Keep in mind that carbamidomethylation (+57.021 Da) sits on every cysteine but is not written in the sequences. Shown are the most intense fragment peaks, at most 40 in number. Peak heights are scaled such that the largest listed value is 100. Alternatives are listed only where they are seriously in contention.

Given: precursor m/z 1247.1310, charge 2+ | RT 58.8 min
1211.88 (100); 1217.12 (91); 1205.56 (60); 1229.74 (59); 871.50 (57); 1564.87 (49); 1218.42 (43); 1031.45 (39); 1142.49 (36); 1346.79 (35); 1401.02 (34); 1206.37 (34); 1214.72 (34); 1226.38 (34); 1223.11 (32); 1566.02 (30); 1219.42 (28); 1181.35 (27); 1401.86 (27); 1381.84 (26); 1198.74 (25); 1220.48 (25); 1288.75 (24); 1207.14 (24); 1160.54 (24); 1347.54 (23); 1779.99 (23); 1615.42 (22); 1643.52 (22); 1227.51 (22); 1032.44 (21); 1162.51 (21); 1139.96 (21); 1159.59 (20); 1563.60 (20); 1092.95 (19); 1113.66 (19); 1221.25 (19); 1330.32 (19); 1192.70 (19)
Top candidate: GLVLIAFSQYLQ(+0.98)QCPFDEHVK (55%); alternatively GLVLIAFSQYLQQ(+0.98)CPFDEHVK (30%)
The peaks do not settle the modification site.
Protein's organism: Bos taurus; Observed mass: 2492.247 Da
Marked peaks (top candidate):
  1205.56 b11
  871.50 y7
  1564.87 y12
  1031.45 y8
  1206.37 b11 13C
  1566.02 y12 13C
  1288.75 y10
  1779.99 y14
  1032.44 y8 13C
  1162.51 y19^2
  1159.59 y9
  1092.95 b10

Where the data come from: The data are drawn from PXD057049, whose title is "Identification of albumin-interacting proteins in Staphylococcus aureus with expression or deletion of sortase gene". Sampled organism(s): Staphylococcus aureus. Peptides were generated by digestion with trypsin. Note that the data were acquired on LTQ Orbitrap Elite with CID fragmentation. MS2 resolution: low (0.5 m/z tolerance).